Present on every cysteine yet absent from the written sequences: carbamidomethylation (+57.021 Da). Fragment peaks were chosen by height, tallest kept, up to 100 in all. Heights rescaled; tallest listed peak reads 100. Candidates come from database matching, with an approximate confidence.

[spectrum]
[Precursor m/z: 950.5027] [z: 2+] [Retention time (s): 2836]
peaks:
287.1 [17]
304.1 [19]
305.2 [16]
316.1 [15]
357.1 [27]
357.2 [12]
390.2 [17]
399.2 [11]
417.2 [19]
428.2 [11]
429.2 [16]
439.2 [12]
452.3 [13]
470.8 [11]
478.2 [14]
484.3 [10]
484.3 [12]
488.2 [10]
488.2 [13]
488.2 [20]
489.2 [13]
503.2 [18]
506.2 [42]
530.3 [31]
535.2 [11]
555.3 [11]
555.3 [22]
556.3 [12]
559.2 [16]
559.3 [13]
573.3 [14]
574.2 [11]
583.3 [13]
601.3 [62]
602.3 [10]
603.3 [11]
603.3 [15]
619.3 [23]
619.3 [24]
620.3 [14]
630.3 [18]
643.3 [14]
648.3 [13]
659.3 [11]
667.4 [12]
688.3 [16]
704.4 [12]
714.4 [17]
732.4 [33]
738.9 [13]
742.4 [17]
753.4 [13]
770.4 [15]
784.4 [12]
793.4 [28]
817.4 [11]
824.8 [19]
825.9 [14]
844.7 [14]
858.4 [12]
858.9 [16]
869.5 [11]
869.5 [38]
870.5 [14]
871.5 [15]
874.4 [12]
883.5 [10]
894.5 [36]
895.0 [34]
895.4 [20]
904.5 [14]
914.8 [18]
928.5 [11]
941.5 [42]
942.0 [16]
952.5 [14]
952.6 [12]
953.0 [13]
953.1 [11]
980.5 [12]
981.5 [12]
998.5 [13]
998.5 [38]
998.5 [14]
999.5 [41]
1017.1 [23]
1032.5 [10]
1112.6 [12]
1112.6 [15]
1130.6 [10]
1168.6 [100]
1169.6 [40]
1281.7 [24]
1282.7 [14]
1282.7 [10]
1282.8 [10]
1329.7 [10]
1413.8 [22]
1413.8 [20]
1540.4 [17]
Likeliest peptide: LAMTAMLGLEVQSHITGK, probability 50% / LAMTAMLGLEVQSHLTGK, probability 50%
Assignments for the leading candidate: 287.1 is y3-H2O, 305.2 is y3, 316.1 is b3, 399.2 is b4-H2O, 417.2 is b4, 488.2 is b5, 555.3 is y5, 601.3 is b6-H2O, 602.3 is b6-H2O M+1, 619.3 is b6, 704.4 is a7, 714.4 is b7-H2O, 732.4 is b7, 753.4 is y7-NH3, 770.4 is y7, 858.4 is y16++, 869.5 is y8, 870.5 is y8 M+1, 894.5 is y17++, 941.5 is precursor-H2O++, 980.5 is y9-H2O, 998.5 is y9, 1112.6 is b11-H2O, 1130.6 is b11, 1168.6 is y11, 1169.6 is y11 M+1, 1281.7 is y12, 1282.7 is y12 M+1

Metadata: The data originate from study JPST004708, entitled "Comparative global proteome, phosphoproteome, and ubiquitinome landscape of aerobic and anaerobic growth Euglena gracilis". Biological source: Euglena gracilis. The sample was digested using trypsin. Fragment masses are of low resolution, good to about 0.5 m/z.